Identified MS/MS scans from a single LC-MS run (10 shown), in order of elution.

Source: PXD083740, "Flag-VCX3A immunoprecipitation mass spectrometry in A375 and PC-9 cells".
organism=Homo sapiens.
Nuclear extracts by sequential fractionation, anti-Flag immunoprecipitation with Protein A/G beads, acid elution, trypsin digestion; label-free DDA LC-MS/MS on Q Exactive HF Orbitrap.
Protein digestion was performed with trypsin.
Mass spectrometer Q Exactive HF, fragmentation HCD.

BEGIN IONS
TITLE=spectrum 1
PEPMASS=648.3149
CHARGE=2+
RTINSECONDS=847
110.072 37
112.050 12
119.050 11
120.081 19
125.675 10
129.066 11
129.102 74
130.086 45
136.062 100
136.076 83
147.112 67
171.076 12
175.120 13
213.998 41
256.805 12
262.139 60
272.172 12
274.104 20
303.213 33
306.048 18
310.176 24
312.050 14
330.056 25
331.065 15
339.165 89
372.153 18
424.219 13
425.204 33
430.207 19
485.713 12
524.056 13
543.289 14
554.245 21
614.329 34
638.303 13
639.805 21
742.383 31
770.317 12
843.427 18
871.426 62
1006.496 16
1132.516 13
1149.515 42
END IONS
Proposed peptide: RSGELAQEYDK (prob. 0.99)
Modified residues: none
Error: -0.1 ppm
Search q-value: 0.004
Organism: Homo sapiens
Observed mass: 1294.615 Da
Peak identities: {"129.102": "y1-H2O", "130.086": "y1-NH3", "136.076": "imm Y", "147.112": "y1", "262.139": "y2", "274.104": "SGE internal", "425.204": "y3", "430.207": "b4", "543.289": "b5", "554.245": "y4", "614.329": "b6", "639.805": "precursor-NH3(2+)", "742.383": "b7", "843.427": "a8", "871.426": "b8", "1149.515": "b10"}

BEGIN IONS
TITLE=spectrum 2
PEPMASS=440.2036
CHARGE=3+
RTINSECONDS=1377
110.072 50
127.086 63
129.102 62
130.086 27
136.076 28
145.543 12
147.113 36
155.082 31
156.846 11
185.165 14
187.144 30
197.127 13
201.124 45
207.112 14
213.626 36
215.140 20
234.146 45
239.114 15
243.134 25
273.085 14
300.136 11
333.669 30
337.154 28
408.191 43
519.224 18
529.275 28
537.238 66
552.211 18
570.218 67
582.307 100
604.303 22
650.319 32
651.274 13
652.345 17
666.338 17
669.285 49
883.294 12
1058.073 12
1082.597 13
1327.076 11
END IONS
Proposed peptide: HTDTDVLEACSK (prob. 0.99)
Modified residues: none
Error: +1.4 ppm
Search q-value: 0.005
Organism: Homo sapiens
Observed mass: 1317.589 Da
Peak identities: {"110.072": "imm H", "129.102": "y1-H2O", "130.086": "y1-NH3", "147.113": "y1", "215.140": "LE-CO internal", "234.146": "y2", "239.114": "b2", "243.134": "LE internal", "337.154": "y3", "408.191": "y4", "519.224": "y5-H2O", "537.238": "y5", "552.211": "b5-H2O", "570.218": "b5", "650.319": "y6", "651.274": "b6-H2O", "669.285": "b6"}

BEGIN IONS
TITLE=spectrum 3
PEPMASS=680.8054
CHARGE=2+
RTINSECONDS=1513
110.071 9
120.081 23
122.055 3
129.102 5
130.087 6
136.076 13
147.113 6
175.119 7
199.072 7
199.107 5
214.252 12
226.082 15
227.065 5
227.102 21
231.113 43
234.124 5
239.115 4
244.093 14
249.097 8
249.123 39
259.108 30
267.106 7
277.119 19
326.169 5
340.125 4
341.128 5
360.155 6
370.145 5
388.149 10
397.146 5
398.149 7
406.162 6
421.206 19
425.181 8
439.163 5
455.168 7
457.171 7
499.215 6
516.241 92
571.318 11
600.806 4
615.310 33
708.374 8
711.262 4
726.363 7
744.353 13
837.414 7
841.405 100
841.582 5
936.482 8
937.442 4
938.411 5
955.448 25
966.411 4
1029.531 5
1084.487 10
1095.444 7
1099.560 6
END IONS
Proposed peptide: EFENPEVPRED (prob. 0.99)
Modified residues: none
Error: +1.4 ppm
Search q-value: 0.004
Organism: Homo sapiens
Observed mass: 1359.596 Da
Peak identities: {"120.081": "imm F", "199.107": "PE-CO internal", "226.082": "EN-H2O internal", "227.102": "PE internal", "244.093": "EN internal", "249.123": "a2", "259.108": "b2-H2O", "277.119": "b2", "326.169": "PEV internal", "388.149": "b3-H2O", "406.162": "b3", "421.206": "y7(2+)", "499.215": "y4-NH3", "516.241": "y4", "615.310": "y5", "744.353": "y6", "841.405": "y7", "937.442": "y8-H2O", "955.448": "y8", "1084.487": "y9"}

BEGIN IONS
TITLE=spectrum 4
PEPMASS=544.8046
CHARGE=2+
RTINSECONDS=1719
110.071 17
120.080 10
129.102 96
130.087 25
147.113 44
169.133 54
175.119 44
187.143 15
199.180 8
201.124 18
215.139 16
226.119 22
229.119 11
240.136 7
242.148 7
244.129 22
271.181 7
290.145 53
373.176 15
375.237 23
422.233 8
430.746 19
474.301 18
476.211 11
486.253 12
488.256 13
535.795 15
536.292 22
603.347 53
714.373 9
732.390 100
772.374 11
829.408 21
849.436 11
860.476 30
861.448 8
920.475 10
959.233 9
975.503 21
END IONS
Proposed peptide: IDKEEVSLR (prob. 0.90)
Modified residues: none
Error: +6.7 ppm
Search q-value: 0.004
Organism: Homo sapiens
Observed mass: 1087.595 Da
Peak identities: {"175.119": "y1", "201.124": "a2", "229.119": "b2", "244.129": "DK internal", "271.181": "y2-NH3", "375.237": "y3", "422.233": "y7-NH3(2+)", "430.746": "y7(2+)", "474.301": "y4", "486.253": "b4", "488.256": "y8(2+)", "535.795": "precursor-H2O(2+)", "536.292": "precursor-NH3(2+)", "603.347": "y5", "714.373": "b6", "732.390": "y6", "860.476": "y7", "975.503": "y8"}

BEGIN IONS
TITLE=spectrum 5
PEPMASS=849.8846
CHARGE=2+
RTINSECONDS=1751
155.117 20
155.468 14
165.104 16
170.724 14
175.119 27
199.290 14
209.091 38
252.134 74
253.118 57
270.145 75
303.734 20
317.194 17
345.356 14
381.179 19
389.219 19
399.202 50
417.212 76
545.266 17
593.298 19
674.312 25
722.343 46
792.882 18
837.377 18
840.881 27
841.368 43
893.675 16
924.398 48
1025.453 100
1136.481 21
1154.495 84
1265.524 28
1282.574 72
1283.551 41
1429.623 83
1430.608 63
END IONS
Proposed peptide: [Delta:H(2)C(2)]-DKFQETSDEFEAAR (prob. 0.90)
Modified residues: an acetaldehyde adduct on the N-terminus
Error: +0.8 ppm
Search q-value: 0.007
Organism: Homo sapiens
Observed mass: 1697.755 Da
Peak identities: {"175.119": "y1", "252.134": "b2-H2O", "253.118": "b2-NH3", "270.145": "b2", "317.194": "y3", "389.219": "a3", "399.202": "b3-H2O", "417.212": "b3", "545.266": "b4", "593.298": "y5", "674.312": "b5", "722.343": "y6", "837.377": "y7", "840.881": "precursor-H2O(2+)", "841.368": "precursor-NH3(2+)", "924.398": "y8", "1025.453": "y9", "1136.481": "y10-H2O", "1154.495": "y10", "1265.524": "y11-NH3", "1282.574": "y11", "1429.623": "y12"}

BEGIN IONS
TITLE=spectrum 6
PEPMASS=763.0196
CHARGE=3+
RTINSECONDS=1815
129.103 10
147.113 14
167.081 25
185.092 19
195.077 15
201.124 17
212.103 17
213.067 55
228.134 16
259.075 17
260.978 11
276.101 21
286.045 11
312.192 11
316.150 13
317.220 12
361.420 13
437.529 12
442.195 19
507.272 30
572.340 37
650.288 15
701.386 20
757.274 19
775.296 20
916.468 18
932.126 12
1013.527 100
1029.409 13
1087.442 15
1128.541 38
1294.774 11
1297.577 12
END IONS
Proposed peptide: QM[Oxidation]PESEGPSSLDPSQEGPTGLK (prob. 0.90)
Modified residues: oxidation on M2
Error: +2.1 ppm
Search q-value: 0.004
Organism: Homo sapiens
Observed mass: 2286.037 Da
Peak identities: {"129.103": "y1-H2O", "147.113": "y1", "167.081": "PS-H2O internal", "185.092": "PS internal", "201.124": "y4-NH3(2+)", "212.103": "b2-CH4SO", "259.075": "b2-NH3", "276.101": "b2", "316.150": "SLD internal", "317.220": "y3", "442.195": "PSQE internal", "507.272": "y10(2+)", "572.340": "y6", "701.386": "y7", "757.274": "b7-H2O", "775.296": "b7", "916.468": "y9", "1013.527": "y10", "1128.541": "y11"}

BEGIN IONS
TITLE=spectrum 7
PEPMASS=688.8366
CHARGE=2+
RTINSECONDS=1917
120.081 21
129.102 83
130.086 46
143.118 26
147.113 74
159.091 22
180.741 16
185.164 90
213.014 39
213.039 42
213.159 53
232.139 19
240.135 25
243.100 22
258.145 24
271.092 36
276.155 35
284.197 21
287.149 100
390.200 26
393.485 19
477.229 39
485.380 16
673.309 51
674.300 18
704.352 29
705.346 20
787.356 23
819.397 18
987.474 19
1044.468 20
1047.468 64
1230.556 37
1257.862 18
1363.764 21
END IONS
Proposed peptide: [Delta:H(2)C(2)]-FRPMDNLSGGEK (prob. 0.85)
Modified residues: an acetaldehyde adduct on the N-terminus
Error: +2.3 ppm
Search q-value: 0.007
Organism: Homo sapiens
Observed mass: 1375.659 Da
Peak identities: {"120.081": "imm F", "129.102": "y1-H2O", "130.086": "y1-NH3", "147.113": "y1", "258.145": "y2-H2O", "276.155": "y2", "287.149": "y6-NH3(2+)", "390.200": "y4", "477.229": "y5", "673.309": "b5", "704.352": "y7", "787.356": "b6", "819.397": "y8", "987.474": "b8", "1047.468": "y10", "1230.556": "b11"}

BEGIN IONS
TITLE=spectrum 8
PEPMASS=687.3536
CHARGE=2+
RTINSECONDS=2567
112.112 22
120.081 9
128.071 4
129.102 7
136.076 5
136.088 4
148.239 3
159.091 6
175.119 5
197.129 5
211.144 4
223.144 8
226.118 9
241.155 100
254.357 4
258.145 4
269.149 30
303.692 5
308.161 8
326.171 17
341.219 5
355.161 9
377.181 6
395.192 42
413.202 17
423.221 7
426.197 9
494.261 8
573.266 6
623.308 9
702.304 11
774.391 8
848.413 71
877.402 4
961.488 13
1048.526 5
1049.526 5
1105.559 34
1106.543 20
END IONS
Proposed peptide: [Delta:H(2)C(2)]-ELGSLPQEAFEK (prob. 0.85)
Modified residues: an acetaldehyde adduct on the N-terminus
Error: +3.8 ppm
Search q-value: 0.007
Organism: Homo sapiens
Observed mass: 1372.693 Da
Peak identities: {"120.081": "imm F", "128.071": "a1", "129.102": "y1-H2O", "211.144": "LP internal", "226.118": "PQ internal", "241.155": "a2", "258.145": "y2-H2O", "269.149": "b2", "308.161": "b3-H2O", "326.171": "b3", "355.161": "PQE internal", "395.192": "b4-H2O", "413.202": "b4", "423.221": "y3", "426.197": "PQEA internal", "494.261": "y4", "573.266": "PQEAF internal", "623.308": "y5", "702.304": "PQEAFE internal", "848.413": "y7", "961.488": "y8", "1048.526": "y9", "1049.526": "y9 iso1", "1105.559": "y10"}

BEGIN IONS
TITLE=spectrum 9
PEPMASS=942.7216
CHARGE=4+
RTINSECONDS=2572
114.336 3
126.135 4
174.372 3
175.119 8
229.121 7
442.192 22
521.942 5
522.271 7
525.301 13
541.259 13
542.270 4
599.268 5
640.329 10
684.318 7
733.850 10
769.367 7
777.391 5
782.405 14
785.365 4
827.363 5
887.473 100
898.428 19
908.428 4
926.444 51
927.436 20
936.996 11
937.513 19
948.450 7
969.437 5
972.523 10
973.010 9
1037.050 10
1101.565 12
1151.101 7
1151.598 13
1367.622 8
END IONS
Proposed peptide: ERPESPMVPSEQVVEEAVPLPPQALTTSQDGHRR isolated at M+1 (prob. 0.85)
Modified residues: none
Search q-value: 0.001
Organism: Homo sapiens
Observed mass: 3766.857 Da (M+1 peak)
Peak identities: {"175.119": "y1", "229.121": "VE internal", "442.192": "PSEQ internal", "521.942": "y14(3+)", "522.271": "y14(3+) iso1", "525.301": "y4", "541.259": "PSEQV internal", "599.268": "b5", "640.329": "y5", "684.318": "b12(2+)", "733.850": "b13(2+)", "782.405": "y14(2+)", "827.363": "b7", "887.473": "y16(2+)", "908.428": "b8-H2O", "926.444": "b8", "936.996": "y17(2+)", "972.523": "y18(2+)", "1037.050": "y19(2+)", "1101.565": "y20(2+)", "1151.101": "y21(2+)", "1151.598": "y21(2+) iso1", "1367.622": "b12"}

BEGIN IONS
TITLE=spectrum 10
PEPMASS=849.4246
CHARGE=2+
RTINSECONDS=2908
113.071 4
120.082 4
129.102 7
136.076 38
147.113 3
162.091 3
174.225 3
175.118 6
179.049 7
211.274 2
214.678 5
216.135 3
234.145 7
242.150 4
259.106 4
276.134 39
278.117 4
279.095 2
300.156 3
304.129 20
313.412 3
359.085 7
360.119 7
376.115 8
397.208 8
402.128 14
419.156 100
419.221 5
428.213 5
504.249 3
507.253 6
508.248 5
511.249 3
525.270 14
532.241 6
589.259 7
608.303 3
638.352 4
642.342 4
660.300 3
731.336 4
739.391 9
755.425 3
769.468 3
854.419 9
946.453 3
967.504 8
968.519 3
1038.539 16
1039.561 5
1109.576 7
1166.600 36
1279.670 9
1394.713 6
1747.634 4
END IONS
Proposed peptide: [Delta:H(2)C(2)]-NYDIGAALDTIQYSK (prob. 0.85)
Modified residues: an acetaldehyde adduct on the N-terminus
Error: +2.3 ppm
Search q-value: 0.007
Organism: Homo sapiens
Observed mass: 1696.835 Da
Peak identities: {"113.071": "a1", "129.102": "y1-H2O", "136.076": "imm Y", "147.113": "y1", "216.135": "y2-H2O", "234.145": "y2", "242.150": "IQ internal", "276.134": "a2", "279.095": "YD internal", "300.156": "ALD internal", "304.129": "b2", "397.208": "y3", "402.128": "b3-NH3", "419.156": "b3", "504.249": "a4", "507.253": "y4-H2O", "508.248": "y4-NH3", "525.270": "y4", "532.241": "b4", "589.259": "b5", "638.352": "y5", "660.300": "b6", "731.336": "b7", "739.391": "y6", "854.419": "y7", "967.504": "y8", "1038.539": "y9", "1109.576": "y10", "1166.600": "y11", "1279.670": "y12", "1394.713": "y13"}